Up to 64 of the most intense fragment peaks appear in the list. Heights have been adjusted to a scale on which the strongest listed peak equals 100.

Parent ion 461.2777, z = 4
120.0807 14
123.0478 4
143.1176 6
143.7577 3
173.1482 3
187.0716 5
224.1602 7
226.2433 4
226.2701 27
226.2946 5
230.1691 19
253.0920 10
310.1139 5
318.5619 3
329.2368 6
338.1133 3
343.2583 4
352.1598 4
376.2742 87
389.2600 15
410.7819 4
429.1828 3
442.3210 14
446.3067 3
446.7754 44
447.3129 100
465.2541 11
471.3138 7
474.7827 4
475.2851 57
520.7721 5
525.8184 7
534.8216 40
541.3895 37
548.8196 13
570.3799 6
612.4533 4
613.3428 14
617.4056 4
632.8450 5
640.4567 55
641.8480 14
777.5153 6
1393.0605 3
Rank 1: [TMT6plex]-VLVVHDGFEGLAK[TMT6plex] - 0.99
Share of listed intensity explained: 76%
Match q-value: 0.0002
Protein: ATP-dependent 6-phosphofructokinase, muscle type (PFKM, P08237)
Protein's organism: Homo sapiens
Order not shown by the fragments: none
Ions assigned: 120.0807 -> immonium F; 187.0716 -> internal EG; 224.1602 -> y2 2+; 230.1691 -> tag ion; 253.0920 -> internal HD; 310.1139 -> internal HDG; 329.2368 -> b1; 352.1598 -> internal VHD; 376.2742 -> y1; 389.2600 -> b5 2+; 442.3210 -> b2; 446.7754 -> b6 2+; 447.3129 -> y2; 475.2851 -> b7 2+; 541.3895 -> b3; 548.8196 -> b8 2+; 613.3428 -> b9 2+; 632.8450 -> b10-H2O 2+; 640.4567 -> b4; 641.8480 -> b10 2+; 777.5153 -> b5

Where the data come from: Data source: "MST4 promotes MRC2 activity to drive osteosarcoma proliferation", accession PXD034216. The biological material was derived from Homo sapiens. Conditions of this sample: strain: SaOS-2; material: osteosarcoma cells; tmt mix: MST4 overexpression and empty vector control, three replicates each. The enzyme used for digestion was trypsin. Acquisition: HCD on Orbitrap Fusion.